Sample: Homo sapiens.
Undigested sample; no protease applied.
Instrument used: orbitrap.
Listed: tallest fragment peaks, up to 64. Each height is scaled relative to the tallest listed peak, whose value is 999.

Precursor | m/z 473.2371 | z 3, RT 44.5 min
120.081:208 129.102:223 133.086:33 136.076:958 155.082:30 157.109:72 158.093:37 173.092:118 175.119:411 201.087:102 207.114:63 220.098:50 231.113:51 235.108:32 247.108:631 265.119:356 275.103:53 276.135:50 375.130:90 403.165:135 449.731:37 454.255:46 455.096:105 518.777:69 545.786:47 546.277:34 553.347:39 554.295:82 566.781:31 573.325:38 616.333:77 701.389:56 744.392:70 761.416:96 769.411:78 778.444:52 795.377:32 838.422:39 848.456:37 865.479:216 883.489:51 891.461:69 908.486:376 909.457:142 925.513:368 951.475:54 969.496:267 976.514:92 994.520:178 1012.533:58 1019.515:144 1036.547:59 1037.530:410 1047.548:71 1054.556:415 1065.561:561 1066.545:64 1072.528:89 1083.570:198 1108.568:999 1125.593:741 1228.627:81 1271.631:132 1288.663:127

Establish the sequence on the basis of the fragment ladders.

Since the precursor at m/z 473.2371 has charge 3+, its neutral mass is 1416.689 Da.

y ladder, starting at 19.018 for water plus a proton, read from the C-terminus:
y1 175.119: +156.101 = R
y? 778.444: +603.325 = a gap, left open
y? 925.513: +147.069 = F
y? 1054.556: +129.043 = E
y? 1125.593: +71.037 = A
y? 1288.663: +163.070 = Y
Between the last y ion and the whole peptide (MH+): 129.03 = E

So far the sequence reads EYAEF{603.325}R, with masses in place of the unread parts.

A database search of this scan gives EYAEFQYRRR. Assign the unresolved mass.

The gap of 603.325 is QYRR, calculated 603.324.
The peptide's calculated mass is 1416.690 Da.

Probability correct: 99%
Annotation:
175.119,y1 +R
778.444,y5
925.513,y6 +F
1054.556,y7 +E
1125.593,y8 +A
1288.663,y9 +Y
157.109,y1-H2O
158.093,y1-NH3
761.416,y5-NH3
908.486,y6-NH3
1036.547,y7-H2O
1037.530,y7-NH3
518.777,y7-H2O(2+)
1108.568,y8-NH3
554.295,y8-H2O(2+)
1271.631,y9-NH3
275.103,b2-H2O
265.119,a2
173.092,int AE-CO
201.087,int AE
207.114,int YA-CO
235.108,int YA
276.135,int FQ
120.081,imm F
136.076,imm Y